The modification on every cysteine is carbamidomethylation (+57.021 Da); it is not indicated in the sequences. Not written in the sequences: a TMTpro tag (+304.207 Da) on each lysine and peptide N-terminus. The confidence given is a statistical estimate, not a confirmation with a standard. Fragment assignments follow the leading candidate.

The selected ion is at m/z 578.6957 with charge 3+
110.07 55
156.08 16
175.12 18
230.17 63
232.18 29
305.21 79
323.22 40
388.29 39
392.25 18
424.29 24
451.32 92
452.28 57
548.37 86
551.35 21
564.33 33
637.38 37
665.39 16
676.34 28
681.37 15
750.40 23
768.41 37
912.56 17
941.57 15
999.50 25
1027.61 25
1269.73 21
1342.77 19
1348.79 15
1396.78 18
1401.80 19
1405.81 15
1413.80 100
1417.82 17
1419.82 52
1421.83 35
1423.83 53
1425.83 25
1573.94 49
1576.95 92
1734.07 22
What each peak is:
- 451.32: y1 +K
- 637.38: y3 +GE
- 452.28: b1 +F
- 551.35: b2 +V
- 665.39: b3 +N
- 424.29: a1
- 1734.07: precursor
- 305.21: tag ion
Candidates, best first:
  FVNKGEK (good)
Molecular formula: C61[13C]21H135N13[15N]6O20 | Intensity explained: 24% | Backbone bonds with an ion: 5 of 6 | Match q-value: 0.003 | Species: Mus musculus | Residues the ladder does not order: G5-E6

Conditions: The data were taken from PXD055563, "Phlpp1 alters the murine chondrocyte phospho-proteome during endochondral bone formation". The sample under study is from Mus musculus. Sample details: material: chondrocytes; extract: total protein (unenriched); fraction: 08. Proteolysis was carried out with trypsin. The experiment used Orbitrap Fusion Lumos as its mass spectrometer.